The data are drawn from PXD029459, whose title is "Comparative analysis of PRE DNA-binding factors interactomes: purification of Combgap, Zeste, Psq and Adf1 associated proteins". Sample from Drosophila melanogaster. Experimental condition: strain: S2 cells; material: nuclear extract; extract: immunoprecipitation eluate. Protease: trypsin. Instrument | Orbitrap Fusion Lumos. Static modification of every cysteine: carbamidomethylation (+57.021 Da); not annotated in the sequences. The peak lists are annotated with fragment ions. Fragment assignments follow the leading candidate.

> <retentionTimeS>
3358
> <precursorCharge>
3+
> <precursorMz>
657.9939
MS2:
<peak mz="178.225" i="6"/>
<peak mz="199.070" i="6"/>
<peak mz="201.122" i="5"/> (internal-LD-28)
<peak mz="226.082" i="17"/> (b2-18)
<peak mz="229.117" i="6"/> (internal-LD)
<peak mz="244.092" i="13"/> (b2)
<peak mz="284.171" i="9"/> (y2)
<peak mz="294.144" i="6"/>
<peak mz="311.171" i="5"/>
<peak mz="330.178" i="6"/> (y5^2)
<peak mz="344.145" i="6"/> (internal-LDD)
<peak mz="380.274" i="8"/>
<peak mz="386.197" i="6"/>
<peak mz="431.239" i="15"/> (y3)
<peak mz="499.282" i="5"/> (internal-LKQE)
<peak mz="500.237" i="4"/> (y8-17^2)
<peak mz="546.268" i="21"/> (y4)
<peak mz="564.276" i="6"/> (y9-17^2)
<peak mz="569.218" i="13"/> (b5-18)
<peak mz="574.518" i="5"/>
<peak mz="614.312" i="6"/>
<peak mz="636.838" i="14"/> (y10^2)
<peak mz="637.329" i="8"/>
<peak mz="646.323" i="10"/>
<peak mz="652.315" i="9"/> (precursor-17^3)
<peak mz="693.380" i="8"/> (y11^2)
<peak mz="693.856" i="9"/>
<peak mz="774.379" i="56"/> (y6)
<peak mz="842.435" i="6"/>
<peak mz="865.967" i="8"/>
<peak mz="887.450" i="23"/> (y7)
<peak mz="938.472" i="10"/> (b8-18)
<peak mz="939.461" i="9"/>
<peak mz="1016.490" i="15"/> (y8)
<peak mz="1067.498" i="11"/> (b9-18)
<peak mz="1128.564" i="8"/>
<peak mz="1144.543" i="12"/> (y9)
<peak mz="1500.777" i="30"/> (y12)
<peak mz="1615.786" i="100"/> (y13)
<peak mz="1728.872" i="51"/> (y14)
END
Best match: ENLDDLKQELDIDFHK
Match confidence: very high, 99%
PTMs: none
Intensity explained: 81%
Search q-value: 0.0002
Observed mass: 1970.960 Da
Stretches of unproven order: E1-N2, H15-K16